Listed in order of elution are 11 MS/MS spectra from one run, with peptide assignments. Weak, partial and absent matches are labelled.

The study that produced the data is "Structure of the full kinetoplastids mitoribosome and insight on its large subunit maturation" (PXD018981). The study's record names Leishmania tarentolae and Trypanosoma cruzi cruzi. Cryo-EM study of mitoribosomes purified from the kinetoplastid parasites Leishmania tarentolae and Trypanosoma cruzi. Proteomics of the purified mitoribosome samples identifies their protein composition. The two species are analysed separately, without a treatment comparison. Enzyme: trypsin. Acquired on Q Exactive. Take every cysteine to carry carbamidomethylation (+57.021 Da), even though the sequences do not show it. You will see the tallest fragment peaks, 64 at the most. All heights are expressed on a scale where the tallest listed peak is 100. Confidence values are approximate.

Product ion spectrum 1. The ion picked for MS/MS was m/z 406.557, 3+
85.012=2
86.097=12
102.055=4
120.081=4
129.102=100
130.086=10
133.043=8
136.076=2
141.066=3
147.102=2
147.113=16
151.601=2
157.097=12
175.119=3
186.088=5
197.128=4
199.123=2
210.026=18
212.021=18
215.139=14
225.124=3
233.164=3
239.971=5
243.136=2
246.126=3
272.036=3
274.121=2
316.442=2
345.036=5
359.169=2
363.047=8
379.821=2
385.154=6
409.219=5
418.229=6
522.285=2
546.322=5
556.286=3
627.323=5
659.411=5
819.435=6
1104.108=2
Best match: GVELCLKAAEK
Match confidence: 0.98
Cleavages seen: 6 of 10
Fragment annotation: [(129.102, "a2"), (147.113, "y1"), (157.097, "b2"), (86.097, "imm. L/I"), (130.086, "y1-NH3"), (133.043, "imm. C(cam)"), (819.435, "y7"), (418.229, "y4"), (659.411, "y6"), (546.322, "y5"), (102.055, "imm. E"), (246.126, "int(LC-CO)"), (274.121, "int(LC)"), (522.285, "y9-H2O(2+)")]

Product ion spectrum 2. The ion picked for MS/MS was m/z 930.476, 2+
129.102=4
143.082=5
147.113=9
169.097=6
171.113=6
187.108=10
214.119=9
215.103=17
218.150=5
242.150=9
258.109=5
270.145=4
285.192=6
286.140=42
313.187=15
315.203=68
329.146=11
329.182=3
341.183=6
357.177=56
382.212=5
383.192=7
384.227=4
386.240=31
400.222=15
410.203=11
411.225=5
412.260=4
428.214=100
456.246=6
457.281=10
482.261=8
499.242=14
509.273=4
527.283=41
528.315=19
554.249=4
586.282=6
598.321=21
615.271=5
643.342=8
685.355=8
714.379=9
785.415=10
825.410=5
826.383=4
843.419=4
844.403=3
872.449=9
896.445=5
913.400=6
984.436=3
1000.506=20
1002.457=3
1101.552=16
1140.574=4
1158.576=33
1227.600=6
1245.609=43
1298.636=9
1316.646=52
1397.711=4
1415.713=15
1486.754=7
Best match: none found

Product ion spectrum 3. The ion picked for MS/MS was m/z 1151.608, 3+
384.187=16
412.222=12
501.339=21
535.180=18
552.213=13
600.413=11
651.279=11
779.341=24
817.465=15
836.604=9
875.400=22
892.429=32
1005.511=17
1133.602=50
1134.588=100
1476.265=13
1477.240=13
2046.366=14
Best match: unknown

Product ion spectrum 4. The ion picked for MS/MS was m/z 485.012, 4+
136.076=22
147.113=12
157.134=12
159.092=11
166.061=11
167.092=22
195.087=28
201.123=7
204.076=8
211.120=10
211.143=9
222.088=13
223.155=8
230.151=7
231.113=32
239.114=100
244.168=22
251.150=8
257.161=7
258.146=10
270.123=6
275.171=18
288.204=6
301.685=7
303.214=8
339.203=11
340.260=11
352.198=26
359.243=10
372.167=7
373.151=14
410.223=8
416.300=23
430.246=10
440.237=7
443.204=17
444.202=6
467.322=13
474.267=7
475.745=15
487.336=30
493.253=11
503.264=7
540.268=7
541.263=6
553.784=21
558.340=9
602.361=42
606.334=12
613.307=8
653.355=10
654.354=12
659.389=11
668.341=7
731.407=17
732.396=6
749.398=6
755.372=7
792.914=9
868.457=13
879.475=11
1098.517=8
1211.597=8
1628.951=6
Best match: THLSGPLRDEVEDALRK isolated at M+1
Match confidence: 0.90
Cleavages seen: 10 of 16
Fragment annotation: [(239.114, "b2"), (602.361, "y5"), (487.336, "y4"), (352.198, "b3"), (416.300, "y3"), (244.168, "y4(2+)"), (553.784, "b10(2+)"), (731.407, "y6"), (147.113, "y1"), (211.120, "a2"), (258.146, "int(LSG)"), (792.914, "y14(2+)"), (303.214, "y2"), (301.685, "y5(2+)"), (749.398, "y13(2+)")]
Probable co-eluting peptide: QFNALGYTKWPK [z=3] - y3 430.246, y4 558.340, y5 659.389, y7 879.475

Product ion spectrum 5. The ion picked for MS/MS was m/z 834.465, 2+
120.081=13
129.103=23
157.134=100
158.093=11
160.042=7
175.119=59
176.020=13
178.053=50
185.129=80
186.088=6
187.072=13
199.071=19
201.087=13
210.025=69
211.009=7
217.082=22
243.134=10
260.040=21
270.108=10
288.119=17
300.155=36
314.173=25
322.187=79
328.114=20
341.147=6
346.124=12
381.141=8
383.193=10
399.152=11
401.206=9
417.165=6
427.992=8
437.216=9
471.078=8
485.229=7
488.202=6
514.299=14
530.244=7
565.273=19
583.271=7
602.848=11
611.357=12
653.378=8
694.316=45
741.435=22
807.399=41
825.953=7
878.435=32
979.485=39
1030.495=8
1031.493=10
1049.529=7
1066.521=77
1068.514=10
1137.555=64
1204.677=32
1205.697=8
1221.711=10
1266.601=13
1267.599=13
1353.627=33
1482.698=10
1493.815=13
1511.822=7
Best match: no peptide assigned
A peptide near this m/z would explain some peaks: ALESEASTAIEQDFR [z=2] - y1 175.119, b2 185.129, b3 314.173, y2 322.187, b4 401.206, y3 437.216, b5 530.244, y4 565.273, y5 694.316, y6 807.399, y7 878.435, y8 979.485, y9 1066.521, y10 1137.555, y11 1266.601, y12 1353.627

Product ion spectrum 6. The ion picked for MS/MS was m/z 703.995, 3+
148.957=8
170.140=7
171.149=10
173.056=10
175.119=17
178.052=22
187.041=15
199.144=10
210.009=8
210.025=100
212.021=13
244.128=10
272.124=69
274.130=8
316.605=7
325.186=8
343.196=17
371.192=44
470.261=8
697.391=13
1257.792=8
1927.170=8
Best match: no confident match

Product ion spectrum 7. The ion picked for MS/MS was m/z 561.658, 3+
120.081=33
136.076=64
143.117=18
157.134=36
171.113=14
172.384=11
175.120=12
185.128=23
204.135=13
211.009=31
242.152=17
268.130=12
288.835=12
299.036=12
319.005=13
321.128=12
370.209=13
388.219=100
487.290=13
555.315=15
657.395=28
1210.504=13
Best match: not identified

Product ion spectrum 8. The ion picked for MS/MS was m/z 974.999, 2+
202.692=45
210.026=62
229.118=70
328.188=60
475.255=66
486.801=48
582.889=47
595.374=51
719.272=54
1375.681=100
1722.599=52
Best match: EVVFVTTENDQGLASALR
Match confidence: 0.60
Fragment annotation: [(1375.681, "y13"), (229.118, "b2"), (475.255, "b4"), (328.188, "b3")]

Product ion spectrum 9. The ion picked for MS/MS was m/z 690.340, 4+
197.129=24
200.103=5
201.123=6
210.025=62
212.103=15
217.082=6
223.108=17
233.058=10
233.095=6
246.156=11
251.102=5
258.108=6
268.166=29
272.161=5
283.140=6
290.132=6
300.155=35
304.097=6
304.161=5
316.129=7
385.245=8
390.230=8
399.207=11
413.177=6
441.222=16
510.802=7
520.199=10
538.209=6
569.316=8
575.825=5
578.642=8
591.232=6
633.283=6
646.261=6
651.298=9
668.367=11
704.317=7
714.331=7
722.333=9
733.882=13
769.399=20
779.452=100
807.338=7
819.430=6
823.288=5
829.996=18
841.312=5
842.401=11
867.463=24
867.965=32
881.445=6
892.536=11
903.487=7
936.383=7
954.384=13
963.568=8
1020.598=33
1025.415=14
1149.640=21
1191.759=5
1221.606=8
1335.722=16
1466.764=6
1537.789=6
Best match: unknown

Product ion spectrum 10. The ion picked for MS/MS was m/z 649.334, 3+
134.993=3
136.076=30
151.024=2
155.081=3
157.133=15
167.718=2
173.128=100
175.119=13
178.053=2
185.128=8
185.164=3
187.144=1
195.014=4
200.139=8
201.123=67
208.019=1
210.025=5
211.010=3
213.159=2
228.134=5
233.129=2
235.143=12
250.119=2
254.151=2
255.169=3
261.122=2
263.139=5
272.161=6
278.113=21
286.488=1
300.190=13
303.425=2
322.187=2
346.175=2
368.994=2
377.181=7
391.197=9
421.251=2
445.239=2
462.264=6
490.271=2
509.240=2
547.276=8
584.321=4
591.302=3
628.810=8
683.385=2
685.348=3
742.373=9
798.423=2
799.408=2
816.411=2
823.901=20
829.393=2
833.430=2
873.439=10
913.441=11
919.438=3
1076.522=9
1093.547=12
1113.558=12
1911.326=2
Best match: SLVASIDFSIAGDTIDHGK
Match confidence: 0.60
Fragment annotation: [(173.128, "a2"), (201.123, "b2"), (823.901, "y16(2+)"), (157.133, "int(IA-CO)"), (300.190, "b3"), (1113.558, "y11"), (913.441, "y9"), (873.439, "y17(2+)"), (185.128, "int(IA)"), (272.161, "int(ASI)"), (185.164, "int(LV-CO)"), (254.151, "int(ASI-H2O)"), (213.159, "int(LV)"), (833.430, "b8")]

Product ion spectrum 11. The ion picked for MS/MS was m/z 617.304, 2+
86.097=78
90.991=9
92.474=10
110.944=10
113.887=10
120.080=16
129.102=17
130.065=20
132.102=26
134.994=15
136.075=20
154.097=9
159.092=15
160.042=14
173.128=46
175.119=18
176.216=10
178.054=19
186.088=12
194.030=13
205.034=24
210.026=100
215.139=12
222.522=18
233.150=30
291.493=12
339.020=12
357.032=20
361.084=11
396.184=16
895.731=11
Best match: unassigned